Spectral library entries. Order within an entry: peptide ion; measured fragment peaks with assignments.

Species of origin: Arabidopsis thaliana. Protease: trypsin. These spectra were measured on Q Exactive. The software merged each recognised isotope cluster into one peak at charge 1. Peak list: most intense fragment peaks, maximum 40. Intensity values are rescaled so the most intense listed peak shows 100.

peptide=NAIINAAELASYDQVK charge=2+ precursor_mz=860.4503
(124.395, 3)
(125.251, 3)
(130.715, 4)
(135.630, 6)
(137.557, 4)
(139.100, 3)
(141.065, 5)
(158.092, 11) <a2+>
(162.414, 4)
(186.086, 37) <b2+>
(246.282, 5)
(299.170, 100) <b3+>
(370.206, 5) <int INAA>
(371.169, 5)
(422.007, 5)
(451.463, 5)
(458.228, 10)
(465.619, 6)
(542.657, 9)
(652.327, 6) <y5+>
(739.359, 24) <y6+>
(747.870, 7)
(786.436, 6)
(810.396, 21) <y7+>
(1052.515, 22) <y9+>
(1123.556, 47) <y10+>
(1164.523, 6)
(1308.642, 35) <y12+>
(1421.718, 60) <y13+>
Assignment confidence: 99%

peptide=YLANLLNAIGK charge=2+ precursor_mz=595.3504
(120.080, 12)
(122.081, 5)
(129.102, 4) <y1-H2O+>
(136.075, 42) <immonium Y>
(175.118, 8)
(187.143, 5)
(197.127, 16)
(200.138, 4)
(207.112, 5)
(215.138, 10)
(228.133, 3)
(235.106, 4)
(249.158, 53) <a2+>
(277.153, 22) <b2+>
(279.119, 31)
(285.008, 6)
(287.005, 5)
(287.090, 11)
(299.169, 10) <int LAN>
(310.210, 9)
(339.140, 4)
(339.175, 6)
(355.067, 34)
(357.064, 21)
(388.254, 4) <y4+>
(473.281, 6)
(502.295, 3) <y5+>
(580.305, 3)
(587.280, 4)
(597.332, 5)
(615.377, 22) <y6+>
(632.358, 5)
(673.357, 9)
(694.357, 3)
(728.461, 5) <y7+>
(765.374, 12)
(842.504, 13) <y8+>
(862.426, 100)
(913.542, 46) <y9+>
(975.506, 6)
Assignment confidence: 99%

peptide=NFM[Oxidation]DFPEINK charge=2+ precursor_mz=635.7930
(120.080, 21) <immonium F>
(127.086, 8)
(129.102, 14) <y1-H2O+>
(136.075, 7)
(147.112, 7) <y1+>
(155.081, 25)
(169.133, 11)
(214.085, 6)
(215.138, 6)
(217.096, 7)
(221.127, 9)
(226.117, 6)
(226.153, 12)
(227.101, 7)
(234.122, 37) <a2+>
(243.132, 7)
(244.164, 11)
(261.154, 19) <y2+>
(262.117, 10) <b2+>
(320.158, 10)
(323.169, 6)
(329.154, 5)
(341.180, 6)
(374.237, 19) <y3+>
(391.231, 11)
(410.135, 8) <int FM[Oxidation]D>
(426.269, 8)
(440.285, 10)
(600.332, 56) <y5+>
(747.397, 21) <y6+>
(817.419, 100)
(862.425, 36) <y7+>
(894.440, 8)
(930.502, 10)
(945.461, 9) <y8-CH4SO+>
(1009.462, 21) <y8+>
(1017.532, 30)
(1027.557, 6)
(1269.571, 13)
(1269.726, 35)
Assignment confidence: 99%

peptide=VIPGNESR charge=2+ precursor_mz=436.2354
(155.081, 2) <int PG>
(175.118, 2) <y1+>
(185.164, 17) <a2+>
(213.159, 4) <b2+>
(251.101, 1)
(262.150, 5) <y2+>
(269.123, 1) <int PGN>
(321.644, 1) <y6-NH3++>
(322.185, 2)
(398.165, 2) <int PGNE>
(505.235, 5) <y4+>
(513.276, 2)
(514.278, 3)
(559.317, 2)
(562.255, 17) <y5+>
(642.281, 1) <y6-NH3+>
(659.307, 100) <y6+>
Assignment confidence: 99%

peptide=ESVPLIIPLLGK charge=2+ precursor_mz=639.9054
(120.080, 2)
(122.081, 8)
(136.075, 2)
(147.112, 1) <y1+>
(159.091, 2)
(175.118, 1)
(181.060, 5)
(183.148, 18) <int PL-CO>
(189.086, 1) <a2+>
(199.070, 13) <b2-H2O+>
(204.133, 3) <y2+>
(211.143, 26) <int PL>
(217.081, 9) <b2+>
(261.108, 4)
(280.127, 1)
(298.138, 9) <b3-H2O+>
(310.120, 1)
(317.217, 5) <y3+>
(324.226, 19) <int PLI>
(409.315, 5)
(437.310, 9) <int PLII>
(456.152, 2)
(527.353, 55) <y5+>
(531.867, 1) <y10++>
(534.363, 3) <int PLIIP>
(633.654, 1)
(645.390, 5)
(647.446, 4) <int PLIIPL>
(709.699, 1)
(744.459, 1)
(753.519, 37) <y7+>
(760.528, 3)
(825.111, 1)
(837.427, 2)
(866.604, 16) <y8+>
(963.656, 100) <y9+>
(1194.942, 1)
(1214.010, 1)
(1430.721, 4)
Assignment confidence: 99%